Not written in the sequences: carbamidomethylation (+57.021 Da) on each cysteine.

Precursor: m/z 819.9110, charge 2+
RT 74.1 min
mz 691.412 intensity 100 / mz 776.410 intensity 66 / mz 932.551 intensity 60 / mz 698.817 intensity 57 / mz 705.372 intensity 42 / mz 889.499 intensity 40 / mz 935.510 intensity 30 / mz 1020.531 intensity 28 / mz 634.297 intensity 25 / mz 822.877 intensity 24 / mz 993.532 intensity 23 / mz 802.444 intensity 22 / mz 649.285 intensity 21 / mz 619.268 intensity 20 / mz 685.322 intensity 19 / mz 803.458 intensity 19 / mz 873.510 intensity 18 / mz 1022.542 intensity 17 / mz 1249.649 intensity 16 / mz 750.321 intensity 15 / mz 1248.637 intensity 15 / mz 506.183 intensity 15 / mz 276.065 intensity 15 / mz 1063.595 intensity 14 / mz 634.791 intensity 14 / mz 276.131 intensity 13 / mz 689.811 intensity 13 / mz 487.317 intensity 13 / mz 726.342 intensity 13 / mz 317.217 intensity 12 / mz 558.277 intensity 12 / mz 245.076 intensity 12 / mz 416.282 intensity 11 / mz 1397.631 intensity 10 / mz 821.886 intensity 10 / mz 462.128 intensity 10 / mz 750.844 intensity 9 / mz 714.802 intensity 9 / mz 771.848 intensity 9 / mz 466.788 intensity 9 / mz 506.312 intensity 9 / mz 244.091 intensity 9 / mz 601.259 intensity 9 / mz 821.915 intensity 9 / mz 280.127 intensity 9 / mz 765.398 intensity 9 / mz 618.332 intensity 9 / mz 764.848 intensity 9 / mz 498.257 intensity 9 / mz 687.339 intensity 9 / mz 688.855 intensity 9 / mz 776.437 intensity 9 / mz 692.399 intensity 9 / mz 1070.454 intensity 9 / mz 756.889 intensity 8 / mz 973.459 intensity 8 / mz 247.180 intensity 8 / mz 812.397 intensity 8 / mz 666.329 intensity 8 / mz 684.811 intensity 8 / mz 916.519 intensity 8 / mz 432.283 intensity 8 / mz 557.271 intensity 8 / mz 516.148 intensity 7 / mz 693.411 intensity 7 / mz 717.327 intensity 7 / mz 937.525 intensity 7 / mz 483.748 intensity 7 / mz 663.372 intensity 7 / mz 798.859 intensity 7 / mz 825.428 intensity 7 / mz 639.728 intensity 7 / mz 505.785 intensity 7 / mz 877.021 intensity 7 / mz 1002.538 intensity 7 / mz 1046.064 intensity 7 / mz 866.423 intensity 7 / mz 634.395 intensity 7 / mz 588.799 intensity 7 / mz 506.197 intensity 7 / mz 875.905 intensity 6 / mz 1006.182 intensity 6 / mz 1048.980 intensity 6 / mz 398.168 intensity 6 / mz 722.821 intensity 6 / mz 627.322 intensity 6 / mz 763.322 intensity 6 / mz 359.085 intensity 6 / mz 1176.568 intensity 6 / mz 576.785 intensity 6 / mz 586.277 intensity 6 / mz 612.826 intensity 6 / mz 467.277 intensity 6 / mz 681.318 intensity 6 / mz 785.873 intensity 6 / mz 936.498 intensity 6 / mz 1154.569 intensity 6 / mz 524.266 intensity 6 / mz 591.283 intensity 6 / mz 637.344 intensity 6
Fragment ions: 432.283 y4 | 618.332 y6 +GE | 705.372 y7 +S | 776.410 y8 +A | 889.499 y9 +L | 1020.531 y10 +M | 1248.637 y12 +DL | 688.855 y13^2 +Q | 506.183 b4 | 619.268 b5 +L | 750.321 b6 +M | 1002.538 y10-18 | 601.259 b5-18 | 1249.649 y12+i
Assignment: DFQDLMLASGELTAK
Confidence: high
Mods: none | Mass error: +6.3 ppm | Intensity explained: 22% | Backbone bonds with an ion: 9 of 14 | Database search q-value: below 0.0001 | Protein: Methylmalonic aciduria type A protein, mitochondrial (MMAA, Q8IVH4) | Protein positions: 344-358 | Observed mass: 1637.807 Da
Probably mixed in: VVGIHMQGLGCDEMLQGFAVAVK [z=3] - 317.217 y3 | 416.282 y4 | 487.317 y5 | 637.344 b6 | 691.412 y7 | 765.398 b7 | 932.551 y9 | 935.510 b9 | 1063.595 y10

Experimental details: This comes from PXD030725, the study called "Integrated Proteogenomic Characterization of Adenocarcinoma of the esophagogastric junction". Sample: Homo sapiens. Proteolysis: trypsin. Measured on autoflex.